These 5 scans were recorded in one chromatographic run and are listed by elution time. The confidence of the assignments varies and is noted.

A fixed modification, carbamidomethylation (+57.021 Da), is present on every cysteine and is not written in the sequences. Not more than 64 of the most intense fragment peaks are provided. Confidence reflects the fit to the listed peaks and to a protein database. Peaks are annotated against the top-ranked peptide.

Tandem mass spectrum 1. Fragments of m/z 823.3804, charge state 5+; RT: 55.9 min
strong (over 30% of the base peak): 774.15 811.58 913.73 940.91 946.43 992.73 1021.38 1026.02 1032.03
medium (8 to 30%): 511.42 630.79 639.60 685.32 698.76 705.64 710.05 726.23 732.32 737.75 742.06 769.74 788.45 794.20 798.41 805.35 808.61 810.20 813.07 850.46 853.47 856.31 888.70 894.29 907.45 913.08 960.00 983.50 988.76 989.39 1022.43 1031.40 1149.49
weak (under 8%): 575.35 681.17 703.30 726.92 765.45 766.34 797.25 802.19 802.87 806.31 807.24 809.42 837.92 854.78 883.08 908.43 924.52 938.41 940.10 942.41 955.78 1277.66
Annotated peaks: 853.47 = y8, 924.52 = y9 +A, 1021.38 = y10 +P, 511.42 = y10(2+), 1149.49 = y11 +Q, 1277.66 = y12 +Q, 732.32 = b20(3+), 794.20 = b22(3+) +GE, 856.31 = b24(3+) +SV, 894.29 = b25(3+) +N, 639.60 = y12(2+) or b11(2+), 1022.43 = y10 13C
Putative peptide: QAQQHHQDHAPGNAEDKTTVGESVNGVQQPASSQSDAMK
Chance of being right: 90%
Formula: C166H262N56O65S | Error: +0.4 ppm | Backbone bonds with an ion: 9 of 38 | Measured neutral mass: 4111.866 Da

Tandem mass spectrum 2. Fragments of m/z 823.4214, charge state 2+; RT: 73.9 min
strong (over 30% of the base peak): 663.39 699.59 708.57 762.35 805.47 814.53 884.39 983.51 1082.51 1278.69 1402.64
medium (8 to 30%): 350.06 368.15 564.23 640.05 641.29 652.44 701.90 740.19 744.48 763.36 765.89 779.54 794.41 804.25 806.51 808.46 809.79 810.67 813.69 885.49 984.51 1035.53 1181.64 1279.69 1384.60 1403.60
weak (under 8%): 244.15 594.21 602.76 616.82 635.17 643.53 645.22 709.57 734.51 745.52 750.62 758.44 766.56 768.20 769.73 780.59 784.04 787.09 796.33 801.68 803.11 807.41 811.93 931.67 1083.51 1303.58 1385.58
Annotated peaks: 244.15 = y2 +PK, 884.39 = y8, 983.51 = y9 +V, 1082.51 = y10 +V, 1181.64 = y11 +V, 1278.69 = y12 +P, 640.05 = y12(2+), 708.57 = y13(2+) +H, 765.89 = y14(2+) +D, 368.15 = b3 +DDH, 564.23 = b5 +PV, 663.39 = b6 +V, 762.35 = b7 +V, 616.82 = b11(2+), 1303.58 = b12 +A, 652.44 = b12(2+), 1402.64 = b13 +V, 701.90 = b13(2+), 350.06 = b3-H2O, 645.22 = b6-H2O, 744.48 = b7-H2O, 1384.60 = b13-H2O, 635.17 = a6, 814.53 = precursor-H2O(2+), 745.52 = b7-H2O 13C, 763.36 = b7 13C, 885.49 = y8 13C, 984.51 = y9 13C, 1083.51 = y10 13C, 1279.69 = y12 13C, 1403.60 = b13 13C
Putative peptide: DDHPVVVPNCVAVPK
Chance of being right: 99%
Formula: C72H116N20O22S | Error: -0.7 ppm | Backbone bonds with an ion: 10 of 14 | Measured neutral mass: 1644.828 Da

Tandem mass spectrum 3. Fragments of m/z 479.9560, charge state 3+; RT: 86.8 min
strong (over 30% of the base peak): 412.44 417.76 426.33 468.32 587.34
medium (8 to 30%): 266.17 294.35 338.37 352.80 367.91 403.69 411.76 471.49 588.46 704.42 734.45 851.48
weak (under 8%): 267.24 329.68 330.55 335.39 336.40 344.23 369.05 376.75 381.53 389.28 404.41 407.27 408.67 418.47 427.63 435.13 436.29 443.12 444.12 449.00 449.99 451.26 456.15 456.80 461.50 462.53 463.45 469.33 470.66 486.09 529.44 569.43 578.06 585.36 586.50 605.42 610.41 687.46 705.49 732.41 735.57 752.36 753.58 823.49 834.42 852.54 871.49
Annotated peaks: no ion series assigned
Putative peptide: no peptide assigned
Measured neutral mass: 1436.846 Da

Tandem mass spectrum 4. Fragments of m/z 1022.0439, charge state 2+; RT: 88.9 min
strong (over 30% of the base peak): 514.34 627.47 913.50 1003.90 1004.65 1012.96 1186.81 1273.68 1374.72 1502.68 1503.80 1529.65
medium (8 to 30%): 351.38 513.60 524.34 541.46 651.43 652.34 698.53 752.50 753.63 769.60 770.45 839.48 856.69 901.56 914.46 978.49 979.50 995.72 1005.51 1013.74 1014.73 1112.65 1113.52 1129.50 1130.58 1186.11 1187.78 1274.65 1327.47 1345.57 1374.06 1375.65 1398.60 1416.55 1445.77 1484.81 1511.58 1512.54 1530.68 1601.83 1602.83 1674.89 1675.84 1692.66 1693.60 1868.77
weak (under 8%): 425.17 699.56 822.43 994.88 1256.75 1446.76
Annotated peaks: no ion series assigned
Putative peptide: no reliable match
Measured neutral mass: 2042.073 Da

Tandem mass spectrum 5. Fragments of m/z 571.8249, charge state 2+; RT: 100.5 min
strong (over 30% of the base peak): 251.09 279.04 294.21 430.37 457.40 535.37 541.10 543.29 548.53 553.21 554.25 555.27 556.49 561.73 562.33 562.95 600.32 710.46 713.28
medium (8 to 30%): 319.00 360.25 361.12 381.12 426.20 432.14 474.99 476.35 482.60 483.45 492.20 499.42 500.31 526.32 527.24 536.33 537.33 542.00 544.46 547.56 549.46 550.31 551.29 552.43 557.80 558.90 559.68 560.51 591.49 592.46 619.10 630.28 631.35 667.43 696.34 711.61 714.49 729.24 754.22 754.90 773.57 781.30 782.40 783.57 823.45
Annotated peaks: 430.37 = y4, 543.29 = y5 +L, 600.32 = b6, 713.28 = b7 +L, 696.34 = b7-NH3 or y7-H2O, 562.95 = precursor-H2O(2+), 544.46 = y5 13C
Putative peptide: TITIGNLPNSI
Chance of being right: 90%
Formula: C50H87N13O17 | Error: +0.8 ppm | Backbone bonds with an ion: 2 of 10 | Measured neutral mass: 1141.635 Da

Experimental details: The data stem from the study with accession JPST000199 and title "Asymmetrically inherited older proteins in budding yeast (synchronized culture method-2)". organism=Saccharomyces cerevisiae. The study seeks yeast proteins whose older copies are preferentially retained by mother cells at division, which may contribute to replicative aging. Virgin G1 cells were grown through one synchronized cycle while newly synthesized proteins were labelled with stable-isotope amino acids; mother and daughter cells were then separated and their proteomes analysed in three datasets, each fractionated. Recorded for this sample: run type: fraction series; material: daughter cells; time: one synchronized cell cycle from virgin G1 cells; fraction: 8. enzyme=trypsin. The experiment used LTQ Orbitrap as its mass spectrometer. Expect fragment mass errors of up to 0.5 m/z.